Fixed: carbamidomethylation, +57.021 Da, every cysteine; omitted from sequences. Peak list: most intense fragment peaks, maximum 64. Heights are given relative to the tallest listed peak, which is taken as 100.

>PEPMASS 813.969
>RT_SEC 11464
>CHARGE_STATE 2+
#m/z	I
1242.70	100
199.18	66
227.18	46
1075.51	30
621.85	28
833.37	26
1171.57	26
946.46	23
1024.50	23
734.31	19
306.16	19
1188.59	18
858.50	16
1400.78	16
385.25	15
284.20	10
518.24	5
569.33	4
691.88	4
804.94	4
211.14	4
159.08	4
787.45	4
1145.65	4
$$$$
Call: LLGTPSSLALEDLAVK
Confidence: 90%
Elemental formula: C73H127N17O24
Matched intensity: 62%
Bonds covered: 7 of 15
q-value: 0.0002
Source protein: AsmA domain-containing protein (PP_0287, Q88R47)
Taxon: Pseudomonas putida
Measured neutral mass: 1625.923 Da
Order not shown by the fragments: S7-L8, L10-K16
Ion assignments:
mz,ion
787.45,y(7)+
858.50,y(8)+
1145.65,y(11)+
1242.70,y(12)+
621.85,y(12)++
1400.78,y(14)+
227.18,b(2)+
284.20,b(3)+
385.25,b(4)+
569.33,b(6)+
691.88,y(14)-H2O++
199.18,a(2)+
159.08,internal-GT

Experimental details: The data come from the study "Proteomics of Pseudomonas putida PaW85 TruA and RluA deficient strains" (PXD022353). This one is from Pseudomonas putida KT2440. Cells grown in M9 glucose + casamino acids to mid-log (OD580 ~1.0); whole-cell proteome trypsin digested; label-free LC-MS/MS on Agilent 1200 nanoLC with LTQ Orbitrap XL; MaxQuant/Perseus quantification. Experimental condition: strain: PaW85 (KT2440 isogenic); material: whole cells; genotype: truA deletion; medium: M9 glucose + casamino acids; time: mid-log phase. Protein cleavage by trypsin. The mass spectrometer used for acquisition was LTQ Orbitrap XL.